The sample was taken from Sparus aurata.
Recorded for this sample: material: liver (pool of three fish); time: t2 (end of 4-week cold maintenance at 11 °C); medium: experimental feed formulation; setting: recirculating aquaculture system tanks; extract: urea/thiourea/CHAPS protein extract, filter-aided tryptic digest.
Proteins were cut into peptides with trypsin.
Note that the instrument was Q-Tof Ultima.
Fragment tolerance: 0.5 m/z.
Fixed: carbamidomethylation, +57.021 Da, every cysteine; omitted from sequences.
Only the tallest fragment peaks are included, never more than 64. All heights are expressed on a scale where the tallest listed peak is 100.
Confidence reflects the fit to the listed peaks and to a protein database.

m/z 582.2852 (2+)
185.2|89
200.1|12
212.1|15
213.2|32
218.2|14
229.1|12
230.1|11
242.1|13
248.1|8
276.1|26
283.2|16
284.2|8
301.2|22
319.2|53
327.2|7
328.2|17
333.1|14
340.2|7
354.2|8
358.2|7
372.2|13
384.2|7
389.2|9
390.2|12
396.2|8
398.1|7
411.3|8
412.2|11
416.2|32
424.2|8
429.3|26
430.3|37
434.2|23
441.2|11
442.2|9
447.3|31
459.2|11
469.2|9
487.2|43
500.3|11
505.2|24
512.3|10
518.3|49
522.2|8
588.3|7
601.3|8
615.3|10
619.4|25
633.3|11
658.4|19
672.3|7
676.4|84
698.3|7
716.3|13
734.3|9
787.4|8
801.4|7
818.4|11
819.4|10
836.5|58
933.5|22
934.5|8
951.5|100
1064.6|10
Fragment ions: [(218.2, "y2 +AK"), (319.2, "y3 +T"), (447.3, "y4 +Q"), (518.3, "y5 +A"), (619.4, "y6 +T"), (676.4, "y7 +G"), (836.5, "y8 +C"), (951.5, "y9 +D"), (1064.6, "y10 +I"), (213.2, "b2 +VI"), (328.2, "b3 +D"), (200.1, "y2-H2O"), (429.3, "y4-H2O"), (430.3, "y4-NH3"), (500.3, "y5-H2O"), (658.4, "y7-H2O"), (818.4, "y8-H2O"), (933.5, "y9-H2O"), (185.2, "a2"), (301.2, "y3-H2O or y6-H2O 2+"), (934.5, "y9-H2O isotope")]
Possible sequences:
1. VIDCGTAQTAK (almost certain)
Modifications: only the fixed ones | Calculated monoisotopic mass: 1162.5652 Da | Mass error: -8.1 ppm | Intensity explained: 59% | Bond coverage: 9 of 10 | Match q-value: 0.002 | Measured neutral mass: 1162.556 Da | Stretches of unproven order: A10-K11